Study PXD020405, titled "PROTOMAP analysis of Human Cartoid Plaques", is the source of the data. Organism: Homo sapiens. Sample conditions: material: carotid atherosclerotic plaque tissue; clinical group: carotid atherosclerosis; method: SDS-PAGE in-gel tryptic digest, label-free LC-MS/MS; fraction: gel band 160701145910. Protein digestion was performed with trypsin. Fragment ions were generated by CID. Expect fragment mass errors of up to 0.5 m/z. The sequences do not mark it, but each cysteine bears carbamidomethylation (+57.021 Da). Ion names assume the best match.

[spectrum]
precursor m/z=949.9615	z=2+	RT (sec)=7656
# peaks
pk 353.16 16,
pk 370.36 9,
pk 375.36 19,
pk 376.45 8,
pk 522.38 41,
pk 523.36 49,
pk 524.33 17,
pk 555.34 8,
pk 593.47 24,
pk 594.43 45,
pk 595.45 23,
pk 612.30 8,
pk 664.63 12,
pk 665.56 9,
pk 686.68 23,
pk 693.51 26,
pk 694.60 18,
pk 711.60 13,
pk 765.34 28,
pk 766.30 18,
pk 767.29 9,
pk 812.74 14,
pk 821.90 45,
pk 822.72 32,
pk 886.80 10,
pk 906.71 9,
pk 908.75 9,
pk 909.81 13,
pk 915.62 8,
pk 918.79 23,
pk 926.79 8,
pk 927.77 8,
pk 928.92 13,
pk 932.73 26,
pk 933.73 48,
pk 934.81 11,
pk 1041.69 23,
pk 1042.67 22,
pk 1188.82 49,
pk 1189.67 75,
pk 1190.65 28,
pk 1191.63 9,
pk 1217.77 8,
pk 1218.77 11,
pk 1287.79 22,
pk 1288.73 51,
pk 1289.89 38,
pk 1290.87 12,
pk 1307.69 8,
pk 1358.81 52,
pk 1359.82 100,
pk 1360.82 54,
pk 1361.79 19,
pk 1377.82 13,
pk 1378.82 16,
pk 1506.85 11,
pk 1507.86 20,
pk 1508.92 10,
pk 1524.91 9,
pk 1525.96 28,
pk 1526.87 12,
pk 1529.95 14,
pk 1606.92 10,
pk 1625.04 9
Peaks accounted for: 375.36 [y3 +VEK], 522.38 [y4 +F], 593.47 [y5 +A], 664.63 [y6 +A], 1041.69 [y9 +DDF], 1188.82 [y10 +M(ox)], 1287.79 [y11 +V], 1358.81 [y12 +A], 821.90 [y14^2 +LK(ac)], 711.60 [b6], 1377.82 [b12], 1524.91 [b13 +F], 523.36 [b4-18], 594.43 [b5-18], 693.51 [b6-18], 1217.77 [b10-18], 1218.77 [b10-17], 1288.73 [b11-18], 1359.82 [b12-18], 1506.85 [b13-18], 1507.86 [b13-17], 1606.92 [b14-17], 812.74 [b14^2 or y14-18^2], 1289.89 [b11-18+i], 1360.82 [b12-18+i], 1508.92 [b13-17+i]
Assignment: EQLK(ac)AVM(ox)DDFAAFVEK (confidence 0.90)
PTMs: acetylation on K4 and oxidation on M7
Calculated monoisotopic mass: 1897.9132 Da
Bond coverage: 9 of 15
From protein: Albumin (ALB, P02768)
Residues whose order the peaks leave open: E1-Q2, L3-K4, D8-F10, V14-K16